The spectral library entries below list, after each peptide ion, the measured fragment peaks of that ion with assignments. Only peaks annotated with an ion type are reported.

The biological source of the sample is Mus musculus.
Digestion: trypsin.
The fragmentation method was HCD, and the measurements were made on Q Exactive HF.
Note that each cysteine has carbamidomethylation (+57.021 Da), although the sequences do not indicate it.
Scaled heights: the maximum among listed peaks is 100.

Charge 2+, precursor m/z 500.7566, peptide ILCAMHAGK
86.10 100 [imm(L/I)]
199.18 62 [a2]
774.34 31 [y7]
614.31 16 [y6]
227.18 14 [b2]
129.10 14 [y1-H2O]
387.67 12 [y7++]
84.08 12 [imm(K-NH3)]
412.23 11 [y4]
133.04 11 [imm(C(cam))]
444.22 10 [y8++]
275.17 8 [y3]
887.42 6 [y8]
147.11 5 [y1]
110.07 5 [imm(H)]
204.13 5 [y2]
340.14 4 [int. AMH]
379.16 4 [y7-NH3++]
130.09 3 [y1-NH3]
209.10 3 [int. HA]
411.18 3 [int. AMHA]
274.12 2 [int. LC]
394.22 2 [y4-H2O]
387.21 2 [b3]
757.32 2 [y7-NH3]
363.12 2 [int. CAM]
204.08 2 [int. CA-CO]
232.08 2 [int. CA]
269.11 1 [int. MH]
How sure: 99%

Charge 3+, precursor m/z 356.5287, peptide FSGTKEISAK
120.08 100 [imm(F)]
129.10 46 [y1-H2O]
84.08 35 [imm(K-NH3)]
86.10 31 [imm(L/I)]
147.11 26 [y1]
460.76 16 [y9++]
130.09 15 [y1-NH3]
207.11 10 [a2]
417.24 10 [y8++]
547.31 9 [y5]
305.18 8 [y3]
218.15 6 [y2]
675.40 5 [y6]
418.27 5 [y4]
451.75 4 [y9-H2O++]
74.06 4 [y1++]
84.04 4 [imm(E-H2O)]
388.73 4 [y7++]
201.12 3 [y2-NH3]
529.29 3 [y5-H2O]
408.24 3 [y8-H2O++]
131.08 2 [int. GT-CO]
379.73 2 [y7-H2O++]
230.15 2 [int. TK]
159.08 2 [int. GT]
212.14 2 [int. TK-H2O]
258.14 2 [int. KE]
How sure: 99%